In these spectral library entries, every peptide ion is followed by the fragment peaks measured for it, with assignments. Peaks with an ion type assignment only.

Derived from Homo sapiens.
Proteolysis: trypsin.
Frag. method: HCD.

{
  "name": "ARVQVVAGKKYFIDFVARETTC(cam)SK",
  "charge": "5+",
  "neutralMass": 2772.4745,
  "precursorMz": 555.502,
  "masses": [228.142, 234.144, 455.271, 476.729, 526.262, 599.793, 653.413, 657.310, 684.013, 707.695, 713.845, 740.723, 741.051, 787.383, 868.920, 932.967, 933.464],
  "heights": [8, 10, 100, 10, 23, 37, 30, 74, 17, 52, 9, 20, 36, 25, 52, 22, 28],
  "annotation": ["b2+", "y2+", "b4+", "y8++", "y9++", "y10++", "b6+", "y11++", "y17+++", "y18+++", "y12++", "y19+++", "y19+++ isotope", "y13++", "y14++", "y15++", "y15++ isotope"]
}
Confidence: high

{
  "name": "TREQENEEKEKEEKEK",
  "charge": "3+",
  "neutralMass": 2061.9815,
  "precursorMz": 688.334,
  "masses": [147.113, 241.133, 258.144, 276.155, 386.241, 387.194, 404.251, 516.227, 524.294, 533.294, 616.306, 628.284, 637.289, 644.311, 662.332, 682.333, 682.664, 701.331, 756.849, 758.346, 766.355, 772.423, 790.433, 830.373, 859.392, 885.917, 887.389, 894.421, 901.461, 919.472, 949.932, 950.435, 958.938, 988.436, 999.407, 1016.433, 1047.566, 1144.514, 1176.615, 1255.541, 1273.565],
  "heights": [49, 28, 64, 46, 6, 38, 26, 8, 9, 26, 10, 18, 25, 81, 33, 45, 65, 7, 24, 43, 16, 15, 49, 29, 29, 9, 100, 32, 18, 56, 16, 27, 24, 23, 9, 89, 17, 30, 8, 7, 8],
  "annotation": ["y1+", "b2-NH3+", "y2-H2O+", "y2+", "y3-H2O+", "b3+", "y3+", "internal-EEKE", "y8++", "y4+", "a5+", "b10-H2O++", "b10++", "b5+", "y5+", "p-H2O+++", "p-NH3+++", "b11++", "b12-H2O++", "b6+", "y12-NH3++", "y6-H2O+", "y6+", "b13++", "a7+", "b14-NH3++", "b7+", "b14++", "y7-H2O+", "y7+", "b15-H2O++", "b15-NH3++", "b15++", "a8+", "b8-NH3+", "b8+", "y8+", "b9+", "y9+", "b10-H2O+", "b10+"]
}
Confidence: high

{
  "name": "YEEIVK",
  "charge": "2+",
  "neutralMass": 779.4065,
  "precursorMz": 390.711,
  "masses": [129.103, 130.086, 136.076, 147.113, 215.139, 228.171, 231.099, 241.082, 243.134, 246.181, 259.092, 265.119, 293.113, 342.203, 354.165, 359.264, 372.176, 422.155, 470.298, 471.244, 488.309, 599.339, 617.351],
  "heights": [14, 11, 100, 18, 6, 4, 1, 1, 9, 24, 11, 36, 14, 1, 5, 8, 10, 8, 10, 1, 28, 13, 40],
  "annotation": ["y1-H2O+", "y1-NH3+", "Y immonium", "y1+", "internal-EI-CO", "y2-H2O+", "internal-EE-CO", "internal-EE-H2O", "internal-EI", "y2+", "internal-EE", "a2+", "b2+", "internal-EIV", "internal-EEI-H2O", "y3+", "internal-EEI", "b3+", "y4-H2O+", "internal-EEIV", "y4+", "y5-H2O+", "y5+"]
}
Confidence: high